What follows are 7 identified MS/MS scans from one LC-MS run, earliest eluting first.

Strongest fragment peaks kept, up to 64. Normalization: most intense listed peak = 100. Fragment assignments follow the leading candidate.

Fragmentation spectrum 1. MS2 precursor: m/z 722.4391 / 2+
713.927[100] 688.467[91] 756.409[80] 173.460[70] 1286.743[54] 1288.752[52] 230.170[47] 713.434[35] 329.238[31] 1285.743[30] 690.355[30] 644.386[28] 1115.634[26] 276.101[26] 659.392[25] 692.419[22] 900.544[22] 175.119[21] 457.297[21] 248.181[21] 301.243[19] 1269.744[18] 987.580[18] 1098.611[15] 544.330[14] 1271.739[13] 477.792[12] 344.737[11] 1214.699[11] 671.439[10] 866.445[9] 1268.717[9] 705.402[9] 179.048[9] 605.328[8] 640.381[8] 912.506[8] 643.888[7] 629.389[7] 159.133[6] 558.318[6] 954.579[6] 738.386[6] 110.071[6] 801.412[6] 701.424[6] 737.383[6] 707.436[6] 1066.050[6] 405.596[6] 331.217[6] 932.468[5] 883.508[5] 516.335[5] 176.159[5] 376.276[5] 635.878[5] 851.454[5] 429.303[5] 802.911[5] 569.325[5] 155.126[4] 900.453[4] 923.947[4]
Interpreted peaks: 175.119 y1, 230.170 whole tag, 301.243 a1, 329.238 b1, 344.737 y4(2+), 429.303 a2, 457.297 b2, 516.335 a3, 544.330 b3, 558.318 y8(2+), 671.439 y4-17, 688.467 y4, 713.434 precursor-18(2+), 713.927 precursor-17(2+), 756.409 b5, 900.544 y6, 912.506 b7, 987.580 y7, 1098.611 y8-17, 1115.634 y8
Assignment: [+229.1629]-VQSPDGVK[+229.1629]R, 0.99

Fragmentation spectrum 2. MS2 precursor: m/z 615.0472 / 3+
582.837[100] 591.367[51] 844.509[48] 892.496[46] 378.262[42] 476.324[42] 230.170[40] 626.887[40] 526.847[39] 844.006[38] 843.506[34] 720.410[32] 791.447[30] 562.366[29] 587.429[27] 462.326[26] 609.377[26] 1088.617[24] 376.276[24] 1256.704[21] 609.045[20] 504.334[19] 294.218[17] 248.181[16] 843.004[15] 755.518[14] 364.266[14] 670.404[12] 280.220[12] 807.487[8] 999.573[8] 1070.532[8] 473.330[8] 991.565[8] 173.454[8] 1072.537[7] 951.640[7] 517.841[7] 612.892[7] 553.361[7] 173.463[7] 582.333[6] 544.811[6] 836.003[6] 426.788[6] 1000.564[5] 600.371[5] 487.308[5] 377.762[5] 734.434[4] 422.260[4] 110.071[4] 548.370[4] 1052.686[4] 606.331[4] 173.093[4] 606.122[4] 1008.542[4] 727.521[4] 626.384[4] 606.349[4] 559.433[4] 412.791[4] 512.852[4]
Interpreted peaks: 173.093 int. TA, 230.170 whole tag, 294.218 b1(2+), 376.276 y1, 378.262 b3(2+), 426.788 b4(2+), 476.324 b5(2+), 487.308 y2-17, 504.334 y2, 517.841 b6-18(2+), 526.847 b6(2+), 544.811 y8(2+), 553.361 b7-18(2+), 559.433 a1, 562.366 b7(2+), 587.429 b1, 591.367 y3, 609.045 precursor-18(3+), 609.377 precursor-17(3+), 626.887 b8(2+), 670.404 b9(2+), 720.410 y4, 727.521 a3, 734.434 b10(2+), 755.518 b3, 791.447 y5, 892.496 y6, 951.640 b5, 991.565 y7, 1052.686 b6, 1088.617 y8, 1256.704 y10
Assignment: [+229.1629]-K[+229.1629]PAPVTAESQK[+229.1629], 0.99

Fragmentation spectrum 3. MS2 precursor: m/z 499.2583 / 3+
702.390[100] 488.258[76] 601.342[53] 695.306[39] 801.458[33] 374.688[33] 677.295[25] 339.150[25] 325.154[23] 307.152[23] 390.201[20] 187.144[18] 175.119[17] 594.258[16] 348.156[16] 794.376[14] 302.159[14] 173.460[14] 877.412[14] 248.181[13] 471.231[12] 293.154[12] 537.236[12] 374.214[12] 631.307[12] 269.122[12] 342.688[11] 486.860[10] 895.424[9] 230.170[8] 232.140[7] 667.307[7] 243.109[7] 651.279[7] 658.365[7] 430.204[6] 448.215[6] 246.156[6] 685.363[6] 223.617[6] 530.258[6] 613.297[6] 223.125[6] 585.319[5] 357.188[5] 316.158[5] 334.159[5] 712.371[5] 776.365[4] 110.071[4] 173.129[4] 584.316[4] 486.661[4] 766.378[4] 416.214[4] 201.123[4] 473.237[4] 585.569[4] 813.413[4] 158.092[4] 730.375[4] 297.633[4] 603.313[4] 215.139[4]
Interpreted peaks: 158.092 y1-17, 173.129 int. TV-28, 175.119 y1, 187.144 int. TL-28, 201.123 int. TV, 215.139 int. TL, 230.170 whole tag, 243.109 int. NQ, 246.156 y2, 357.188 y3-17, 374.214 y3, 390.201 b1, 471.231 y4-17, 473.237 b2-64, 488.258 y4, 530.258 b3-64, 537.236 b2, 584.316 y5-17, 594.258 b3, 601.342 y5, 631.307 b4-64, 667.307 a4, 677.295 b4-18, 685.363 y6-17, 695.306 b4, 702.390 y6, 730.375 b5-64, 766.378 a5, 776.365 b5-18, 794.376 b5, 801.458 y7, 877.412 b6-18, 895.424 b6
Assignment: [+229.1629]-C[+57.0215]M[+15.9949]GTVTLNQAR, 0.99

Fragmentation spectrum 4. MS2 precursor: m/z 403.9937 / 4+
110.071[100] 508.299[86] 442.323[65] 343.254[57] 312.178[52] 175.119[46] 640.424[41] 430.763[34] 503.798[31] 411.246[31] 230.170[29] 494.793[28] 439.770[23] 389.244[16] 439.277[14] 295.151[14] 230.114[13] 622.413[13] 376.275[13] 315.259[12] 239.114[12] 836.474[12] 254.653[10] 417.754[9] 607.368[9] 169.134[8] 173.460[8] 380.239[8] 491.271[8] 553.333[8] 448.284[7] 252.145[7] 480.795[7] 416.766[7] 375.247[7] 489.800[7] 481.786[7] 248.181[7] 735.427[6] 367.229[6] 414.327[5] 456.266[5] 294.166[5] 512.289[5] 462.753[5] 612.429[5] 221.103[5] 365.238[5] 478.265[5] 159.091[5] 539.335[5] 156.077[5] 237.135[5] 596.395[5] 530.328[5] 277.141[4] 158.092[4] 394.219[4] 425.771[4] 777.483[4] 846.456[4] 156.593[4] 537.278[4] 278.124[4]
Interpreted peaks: 110.071 immonium H, 156.593 y2(2+), 158.092 y1-17, 175.119 y1, 221.103 int. TH-18, 230.114 int. TQ, 230.170 whole tag, 237.135 int. VH, 239.114 int. TH, 254.653 y4(2+), 294.166 y2-18, 295.151 y2-17, 312.178 y2, 315.259 a1, 343.254 b1, 380.239 b5-18(2+), 389.244 b5(2+), 394.219 y3-17, 411.246 y3, 414.327 a2, 430.763 b6-18(2+), 439.770 b6(2+), 442.323 b2, 478.265 y8-18(2+), 491.271 y4-17, 494.793 b7-18(2+), 503.798 b7(2+), 508.299 y4, 553.333 b8(2+), 607.368 y5, 612.429 a4, 622.413 b4-18, 640.424 b4, 735.427 y6, 777.483 b5, 836.474 y7
Assignment: [+229.1629]-LVPTHTQVPVHR, 0.99

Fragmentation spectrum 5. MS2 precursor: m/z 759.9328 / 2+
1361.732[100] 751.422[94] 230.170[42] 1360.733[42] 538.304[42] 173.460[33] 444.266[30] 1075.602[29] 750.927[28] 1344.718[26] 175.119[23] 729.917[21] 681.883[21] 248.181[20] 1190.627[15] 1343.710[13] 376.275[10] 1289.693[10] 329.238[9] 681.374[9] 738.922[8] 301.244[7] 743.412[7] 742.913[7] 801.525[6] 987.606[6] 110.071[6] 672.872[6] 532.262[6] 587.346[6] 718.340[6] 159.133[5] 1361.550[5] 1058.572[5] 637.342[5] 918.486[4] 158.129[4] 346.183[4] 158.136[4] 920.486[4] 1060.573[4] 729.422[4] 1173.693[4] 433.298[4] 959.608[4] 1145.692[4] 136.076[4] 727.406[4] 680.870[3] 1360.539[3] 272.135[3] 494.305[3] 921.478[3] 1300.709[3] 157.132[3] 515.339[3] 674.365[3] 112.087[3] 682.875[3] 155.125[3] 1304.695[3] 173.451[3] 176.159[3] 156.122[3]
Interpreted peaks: 112.087 immonium R-17, 175.119 y1, 230.170 whole tag, 272.135 y2-17, 301.244 a1, 329.238 b1, 346.183 y3, 444.266 b2, 494.305 b4(2+), 532.262 y4, 538.304 y6(2+), 587.346 b5(2+), 672.872 b7(2+), 718.340 y5, 750.927 precursor-18(2+), 751.422 precursor-17(2+), 801.525 b3, 959.608 a4, 987.606 b4, 1058.572 y6-17, 1075.602 y6, 1145.692 a5, 1173.693 b5, 1190.627 y7
Assignment: [+229.1629]-VDK[+229.1629]WWGNR, 0.99

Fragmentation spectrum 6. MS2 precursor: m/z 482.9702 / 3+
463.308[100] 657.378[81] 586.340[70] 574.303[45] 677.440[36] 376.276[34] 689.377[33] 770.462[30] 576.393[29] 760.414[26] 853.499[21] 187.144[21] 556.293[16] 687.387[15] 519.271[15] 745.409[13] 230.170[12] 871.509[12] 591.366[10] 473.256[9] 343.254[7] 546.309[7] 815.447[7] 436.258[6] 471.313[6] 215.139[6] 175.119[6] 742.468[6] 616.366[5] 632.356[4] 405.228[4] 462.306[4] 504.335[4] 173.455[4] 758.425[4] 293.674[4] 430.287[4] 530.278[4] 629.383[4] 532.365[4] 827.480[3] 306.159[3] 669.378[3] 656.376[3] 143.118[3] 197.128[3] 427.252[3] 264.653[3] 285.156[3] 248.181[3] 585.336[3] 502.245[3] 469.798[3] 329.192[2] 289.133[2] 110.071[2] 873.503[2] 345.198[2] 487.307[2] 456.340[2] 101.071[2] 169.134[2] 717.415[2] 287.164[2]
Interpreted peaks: 101.071 immonium Q, 187.144 int. IT-28, 197.128 int. IT-18, 215.139 int. IT, 230.170 whole tag, 343.254 b1, 376.276 y1, 463.308 y2, 471.313 b2, 576.393 y3, 586.340 b3, 629.383 a4, 657.378 b4, 677.440 y4, 742.468 a5, 770.462 b5, 853.499 b6-18, 871.509 b6
Assignment: [+229.1629]-LQDAITISK[+229.1629], 0.99

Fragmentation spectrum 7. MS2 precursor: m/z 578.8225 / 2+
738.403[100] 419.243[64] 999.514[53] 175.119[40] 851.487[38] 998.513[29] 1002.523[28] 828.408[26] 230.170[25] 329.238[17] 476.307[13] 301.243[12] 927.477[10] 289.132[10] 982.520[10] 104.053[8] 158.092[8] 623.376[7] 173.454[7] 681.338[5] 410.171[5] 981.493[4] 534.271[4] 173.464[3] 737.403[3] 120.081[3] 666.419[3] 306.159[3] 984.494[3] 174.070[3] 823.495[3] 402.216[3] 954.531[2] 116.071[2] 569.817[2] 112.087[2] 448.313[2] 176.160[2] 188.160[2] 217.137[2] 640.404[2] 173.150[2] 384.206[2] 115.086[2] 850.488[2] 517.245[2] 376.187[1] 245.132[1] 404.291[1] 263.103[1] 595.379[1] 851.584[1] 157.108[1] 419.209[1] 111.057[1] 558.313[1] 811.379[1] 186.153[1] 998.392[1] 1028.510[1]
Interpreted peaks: 104.053 immonium M, 112.087 immonium R-17, 120.081 immonium F, 157.108 y1-18, 158.092 y1-17, 175.119 y1, 217.137 int. LM-28, 230.170 whole tag, 245.132 int. LM, 263.103 int. FD, 289.132 y2-17, 301.243 a1, 306.159 y2, 329.238 b1, 376.187 int. FDL, 402.216 y3-17, 410.171 int. FFD, 419.243 y3, 448.313 a2, 476.307 b2, 517.245 y4-17, 534.271 y4, 569.817 precursor-18(2+), 595.379 a3, 623.376 b3, 681.338 y5, 738.403 b4, 811.379 y6-17, 823.495 a5, 828.408 y6, 851.487 b5, 954.531 a6, 982.520 b6
Assignment: [+229.1629]-VFFDLMR, 0.99

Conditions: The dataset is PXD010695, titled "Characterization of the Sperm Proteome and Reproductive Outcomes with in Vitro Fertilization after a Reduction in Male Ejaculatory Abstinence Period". Sampled organism(s): Homo sapiens. Sperm proteins digested with trypsin; label-free LC-MS/MS proteomics and analysis of lysine modifications (trimethyl, butyryl, propionyl, malonyl). The sample: material: sperm from semen; clinical group: normal. Peptides were generated by digestion with trypsin. Instrument = Orbitrap Fusion; fragmentation = HCD.